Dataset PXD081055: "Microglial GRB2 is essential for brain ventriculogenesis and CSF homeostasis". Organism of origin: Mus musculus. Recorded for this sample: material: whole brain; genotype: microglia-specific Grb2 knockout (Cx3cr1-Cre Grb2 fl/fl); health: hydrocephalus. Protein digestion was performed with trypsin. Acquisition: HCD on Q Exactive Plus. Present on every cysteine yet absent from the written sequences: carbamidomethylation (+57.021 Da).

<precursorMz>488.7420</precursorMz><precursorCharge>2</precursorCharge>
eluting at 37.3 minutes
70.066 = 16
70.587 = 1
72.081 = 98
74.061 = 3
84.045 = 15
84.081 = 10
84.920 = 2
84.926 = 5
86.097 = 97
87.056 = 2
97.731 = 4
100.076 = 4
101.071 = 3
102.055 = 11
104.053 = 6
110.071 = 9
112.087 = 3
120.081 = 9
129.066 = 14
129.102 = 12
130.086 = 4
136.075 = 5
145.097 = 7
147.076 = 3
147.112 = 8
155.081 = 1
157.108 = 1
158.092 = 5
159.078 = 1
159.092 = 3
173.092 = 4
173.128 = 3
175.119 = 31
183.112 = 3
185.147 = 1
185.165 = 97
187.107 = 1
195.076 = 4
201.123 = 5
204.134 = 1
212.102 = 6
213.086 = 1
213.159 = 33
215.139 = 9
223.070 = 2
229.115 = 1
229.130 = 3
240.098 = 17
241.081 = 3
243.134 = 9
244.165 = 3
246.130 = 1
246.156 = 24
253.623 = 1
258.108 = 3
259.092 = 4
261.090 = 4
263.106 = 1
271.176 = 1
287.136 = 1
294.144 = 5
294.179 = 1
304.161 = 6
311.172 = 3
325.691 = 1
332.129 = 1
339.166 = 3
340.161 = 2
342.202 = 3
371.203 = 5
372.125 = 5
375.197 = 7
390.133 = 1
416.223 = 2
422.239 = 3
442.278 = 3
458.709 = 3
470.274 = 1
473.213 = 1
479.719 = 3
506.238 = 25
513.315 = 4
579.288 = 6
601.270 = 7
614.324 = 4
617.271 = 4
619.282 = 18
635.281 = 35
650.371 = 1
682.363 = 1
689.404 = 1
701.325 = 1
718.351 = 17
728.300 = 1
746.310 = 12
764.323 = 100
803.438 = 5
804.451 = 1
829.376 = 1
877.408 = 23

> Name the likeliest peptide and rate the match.
* VLEEMEAR | 99%

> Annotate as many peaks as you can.
175.119 y1, 246.156 y2, 375.197 y3, 506.238 y4, 253.623 y4++, 635.281 y5, 764.323 y6, 877.408 y7, 213.159 b2, 342.202 b3, 157.108 y1-H2O, 158.092 y1-NH3, 229.130 y2-NH3, 617.271 y5-H2O, 746.310 y6-H2O, 185.165 a2, 215.139 int LE-CO, 241.081 int EE-H2O, 243.134 int LE, 259.092 int EE, 261.090 int EM, 332.129 int MEA, 390.133 int EEM, 72.081 Imm-V, 84.045 Imm-E-H2O, 86.097 Imm-L/I, 102.055 Imm-E, 104.053 Imm-M, 112.087 Imm-R-NH3

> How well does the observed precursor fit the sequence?
The calculated m/z equals 488.7420; accordingly, the error equals -0.1 ppm.

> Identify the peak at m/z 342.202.
m/z 342.202 represents b3, namely the first 3 residues (VLE), charge 1+.